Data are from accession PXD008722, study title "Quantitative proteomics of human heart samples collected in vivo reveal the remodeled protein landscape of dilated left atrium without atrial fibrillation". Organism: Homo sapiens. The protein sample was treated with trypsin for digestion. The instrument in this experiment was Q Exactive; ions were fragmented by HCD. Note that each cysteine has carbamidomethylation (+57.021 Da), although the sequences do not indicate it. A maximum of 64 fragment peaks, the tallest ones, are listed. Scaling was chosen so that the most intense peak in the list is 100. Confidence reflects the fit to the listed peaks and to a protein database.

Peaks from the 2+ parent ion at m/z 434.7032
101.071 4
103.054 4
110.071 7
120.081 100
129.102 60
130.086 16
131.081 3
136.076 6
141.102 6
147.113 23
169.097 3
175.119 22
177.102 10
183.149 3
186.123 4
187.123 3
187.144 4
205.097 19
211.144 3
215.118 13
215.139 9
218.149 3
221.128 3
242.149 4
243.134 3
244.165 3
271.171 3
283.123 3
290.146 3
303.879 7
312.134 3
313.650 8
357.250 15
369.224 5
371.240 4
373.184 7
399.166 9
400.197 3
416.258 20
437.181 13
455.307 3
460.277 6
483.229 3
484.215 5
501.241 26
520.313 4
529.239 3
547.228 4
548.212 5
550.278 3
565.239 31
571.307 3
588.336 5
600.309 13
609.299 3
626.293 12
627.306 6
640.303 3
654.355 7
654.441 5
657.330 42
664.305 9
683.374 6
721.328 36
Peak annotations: 175.119 [y(1) +R] | 290.146 [y(2) +D] | 437.181 [y(3) +M(ox)] | 565.239 [y(4) +Q] | 283.123 [y(4) 2+] | 664.305 [y(5) +V] | 721.328 [y(6) +G] | 205.097 [b(2) +FG] | 373.184 [y(3)-CH4SO] | 501.241 [y(4)-CH4SO] | 547.228 [y(4)-H2O] | 548.212 [y(4)-NH3] | 600.309 [y(5)-CH4SO] | 657.330 [y(6)-CH4SO] | 177.102 [a(2)] | 101.071 [immonium Q] | 120.081 [immonium F]
Putative IDs: {"FGVQM(ox)DR": "99%"}
Mods: oxidation on M5 | Formula: C36H57N11O12S | Monoisotopic mass: 867.3909 Da | Explained intensity: 51% | Bond coverage: 6 of 6 | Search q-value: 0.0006 | Organism: Homo sapiens
Probable co-eluting peptide: GKYYPLK, charge 2, m/z 434.75; its peaks: 147.113 [y(1)] | 186.123 [b(2)] | 357.250 [y(3)] | 520.313 [y(4)] | 609.299 [b(5)] | 683.374 [y(5)]